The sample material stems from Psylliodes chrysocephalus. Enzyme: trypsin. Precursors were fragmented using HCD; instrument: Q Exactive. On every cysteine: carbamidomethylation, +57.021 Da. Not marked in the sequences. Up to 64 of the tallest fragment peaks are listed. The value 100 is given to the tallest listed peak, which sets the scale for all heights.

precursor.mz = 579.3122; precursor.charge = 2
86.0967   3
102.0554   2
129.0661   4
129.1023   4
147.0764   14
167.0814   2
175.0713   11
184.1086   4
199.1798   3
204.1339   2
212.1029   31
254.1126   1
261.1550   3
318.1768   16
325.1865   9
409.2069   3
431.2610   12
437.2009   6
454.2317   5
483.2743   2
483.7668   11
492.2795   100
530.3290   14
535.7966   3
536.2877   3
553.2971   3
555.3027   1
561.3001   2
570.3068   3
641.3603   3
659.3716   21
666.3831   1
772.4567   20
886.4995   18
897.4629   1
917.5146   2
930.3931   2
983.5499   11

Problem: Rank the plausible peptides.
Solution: {"SSPNLEVIGGGK": "99%"}

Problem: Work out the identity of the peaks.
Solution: Imm-L/I 86.0967 | Imm-E 102.0554 | y1-H2O+ 129.1023 | a2+ 147.0764 | b2+ 175.0713 | int PN-CO 184.1086 | y2+ 204.1339 | int PN 212.1029 | b3-H2O+ 254.1126 | y3+ 261.1550 | y4+ 318.1768 | int PNL 325.1865 | y5+ 431.2610 | int PNLE 454.2317 | y10-H2O++ 483.2743 | y10-NH3++ 483.7668 | y10++ 492.2795 | y6+ 530.3290 | y11++ 535.7966 | int PNLEV 553.2971 | parent-H2O++ 570.3068 | y7-H2O+ 641.3603 | y7+ 659.3716 | int PNLEVI 666.3831 | y8+ 772.4567 | y9+ 886.4995 | b9+ 897.4629 | y10+ 983.5499

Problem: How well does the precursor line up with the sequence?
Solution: Since the calculated m/z is 579.3117, the error works out to +0.9 ppm.